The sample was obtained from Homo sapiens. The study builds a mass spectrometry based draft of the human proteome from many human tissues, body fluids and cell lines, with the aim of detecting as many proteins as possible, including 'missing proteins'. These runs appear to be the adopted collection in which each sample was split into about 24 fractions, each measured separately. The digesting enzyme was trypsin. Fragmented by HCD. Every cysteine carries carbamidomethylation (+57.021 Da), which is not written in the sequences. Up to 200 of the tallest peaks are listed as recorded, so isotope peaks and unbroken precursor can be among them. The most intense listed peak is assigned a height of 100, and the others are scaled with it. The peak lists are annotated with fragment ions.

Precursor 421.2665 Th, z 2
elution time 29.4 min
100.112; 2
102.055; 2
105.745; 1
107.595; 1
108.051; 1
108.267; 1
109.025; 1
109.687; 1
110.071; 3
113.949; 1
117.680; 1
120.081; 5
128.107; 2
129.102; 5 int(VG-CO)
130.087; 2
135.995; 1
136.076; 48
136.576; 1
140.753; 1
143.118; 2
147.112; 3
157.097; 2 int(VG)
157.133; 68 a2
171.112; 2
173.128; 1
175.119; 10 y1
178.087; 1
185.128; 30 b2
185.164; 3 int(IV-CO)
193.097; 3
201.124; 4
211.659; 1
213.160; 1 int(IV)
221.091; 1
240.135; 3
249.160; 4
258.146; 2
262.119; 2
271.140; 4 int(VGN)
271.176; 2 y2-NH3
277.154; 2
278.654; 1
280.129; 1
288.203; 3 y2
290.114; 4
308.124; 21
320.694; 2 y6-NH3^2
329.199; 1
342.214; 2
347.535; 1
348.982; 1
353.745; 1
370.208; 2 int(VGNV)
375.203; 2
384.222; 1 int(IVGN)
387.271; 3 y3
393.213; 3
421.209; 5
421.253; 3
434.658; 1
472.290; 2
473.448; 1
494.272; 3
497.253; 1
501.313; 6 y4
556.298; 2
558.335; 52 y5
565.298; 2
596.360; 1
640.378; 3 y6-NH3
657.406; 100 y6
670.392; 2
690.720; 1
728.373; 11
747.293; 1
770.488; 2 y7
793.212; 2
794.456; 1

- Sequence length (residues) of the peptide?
  Number of residues: 8.

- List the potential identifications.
  * AIVGNVLR (confident)

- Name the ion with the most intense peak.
  The peak at m/z 657.406 is y6: the last 6 residues (VGNVLR), charge 1+.